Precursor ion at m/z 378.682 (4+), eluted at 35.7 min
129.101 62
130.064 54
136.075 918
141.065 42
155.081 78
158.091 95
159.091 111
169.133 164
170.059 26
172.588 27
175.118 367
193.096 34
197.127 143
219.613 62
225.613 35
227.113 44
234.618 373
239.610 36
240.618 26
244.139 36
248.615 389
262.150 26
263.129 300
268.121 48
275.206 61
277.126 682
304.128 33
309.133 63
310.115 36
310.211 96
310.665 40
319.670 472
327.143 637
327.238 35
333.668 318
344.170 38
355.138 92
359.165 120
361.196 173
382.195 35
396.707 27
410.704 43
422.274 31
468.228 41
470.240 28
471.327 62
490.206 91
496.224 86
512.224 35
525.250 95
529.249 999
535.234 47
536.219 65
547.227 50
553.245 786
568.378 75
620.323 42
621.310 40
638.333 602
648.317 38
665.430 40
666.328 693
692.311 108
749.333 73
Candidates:
* SRDHGLPGYN[-17.0265]AWR - likely, 75%
Identified fragments: 136.08: immonium Y, 155.08: int(PG), 158.09: y1-NH3+, 159.09: immonium W, 172.59: y2-NH3++, 175.12: y1+, 227.11: b2-NH3+, 239.61: b4-H2O++, 244.14: b2+, 248.62: b4++, 268.12: b5-H2O++, 277.13: b5++, 310.12: int(DHG), 333.67: b6++, 344.17: y2-NH3+, 355.14: int(N[-17.0265]AW), 359.17: b3+, 361.20: y2+, 382.20: b7++, 410.70: b8++, 468.23: a4+, 496.22: b4+, 512.22: y4-NH3+, 525.25: a5+, 529.25: y4+, 535.23: b5-H2O+, 536.22: b5-NH3+, 553.25: b5+, 638.33: a6+, 648.32: b6-H2O+, 666.33: b6+, 692.31: y5+, 749.33: y6+

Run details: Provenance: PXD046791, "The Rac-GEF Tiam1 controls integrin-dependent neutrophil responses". Organism: Mus musculus. Recorded for this sample: material: neutrophils; treatment: fMLP; bait GST-Rac1-G15A; extract: GST-Rac1-G15A pull-down, high-pH reversed-phase fractions. Protease used: trypsin. Instrument: Orbitrap Fusion Lumos; fragmentation: HCD.